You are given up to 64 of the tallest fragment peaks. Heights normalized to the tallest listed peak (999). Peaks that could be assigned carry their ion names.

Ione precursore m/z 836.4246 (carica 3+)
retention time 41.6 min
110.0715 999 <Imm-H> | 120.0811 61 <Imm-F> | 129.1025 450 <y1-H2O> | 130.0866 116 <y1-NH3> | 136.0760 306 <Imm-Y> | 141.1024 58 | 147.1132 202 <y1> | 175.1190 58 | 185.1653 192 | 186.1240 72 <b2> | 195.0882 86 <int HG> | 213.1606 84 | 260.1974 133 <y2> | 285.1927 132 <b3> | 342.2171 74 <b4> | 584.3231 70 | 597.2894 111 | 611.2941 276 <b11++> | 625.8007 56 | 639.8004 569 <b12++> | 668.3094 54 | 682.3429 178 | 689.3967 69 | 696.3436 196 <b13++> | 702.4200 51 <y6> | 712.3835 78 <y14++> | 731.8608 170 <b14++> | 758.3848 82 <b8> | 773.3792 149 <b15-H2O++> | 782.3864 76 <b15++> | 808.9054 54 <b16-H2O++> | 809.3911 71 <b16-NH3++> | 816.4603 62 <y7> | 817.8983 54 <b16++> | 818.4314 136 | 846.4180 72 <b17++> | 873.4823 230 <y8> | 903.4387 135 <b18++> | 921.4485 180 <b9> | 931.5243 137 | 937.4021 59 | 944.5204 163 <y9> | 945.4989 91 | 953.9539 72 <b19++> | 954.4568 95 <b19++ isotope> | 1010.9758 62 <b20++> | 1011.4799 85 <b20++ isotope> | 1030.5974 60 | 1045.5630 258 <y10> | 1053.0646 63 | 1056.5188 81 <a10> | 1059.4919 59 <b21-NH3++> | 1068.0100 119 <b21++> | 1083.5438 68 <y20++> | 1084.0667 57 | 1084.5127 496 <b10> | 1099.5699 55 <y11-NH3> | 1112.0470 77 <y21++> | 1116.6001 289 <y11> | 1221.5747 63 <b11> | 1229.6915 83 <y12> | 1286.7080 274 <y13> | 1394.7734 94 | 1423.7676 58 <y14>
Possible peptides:
- KGVGPGDFYYHGLATAGNTNNLIK - almost certain
Mass error: -3.4 ppm
Explained intensity: 82%
Cleavages seen: 19 of 23
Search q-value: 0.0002
Measured neutral mass: 2506.252 Da
Stretches of unproven order: K1-G2, P5-F8
Further peaks fit a co-eluting peptide: LVSFHPAQGTQAGTSEVHVHNLVIEQSLVSR/4 at m/z 835.94, with y1 175.12, b2 213.16, b5 584.32, y6 689.40, y8 931.52, y9 1030.60, y12 1394.77

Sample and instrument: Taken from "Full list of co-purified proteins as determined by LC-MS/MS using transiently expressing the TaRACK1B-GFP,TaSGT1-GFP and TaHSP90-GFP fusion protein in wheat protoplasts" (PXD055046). The material is from Triticum aestivum. Protoplasts harvested 16 h after transfection, lysed, immunoprecipitated on beads, glycine elution; SDS lysis, overnight trypsin digestion, C18 desalting; nanoLC (Easy nLC) Q Exactive LC-MS/MS, data-dependent acquisition. Sample details: material: protoplasts; genotype: transient expression of TaSGT1-GFP; treatment: bait TaSGT1-GFP; time: 16 h after transfection; extract: immunoprecipitation eluate. Protease used: trypsin. The fragmentation method was HCD.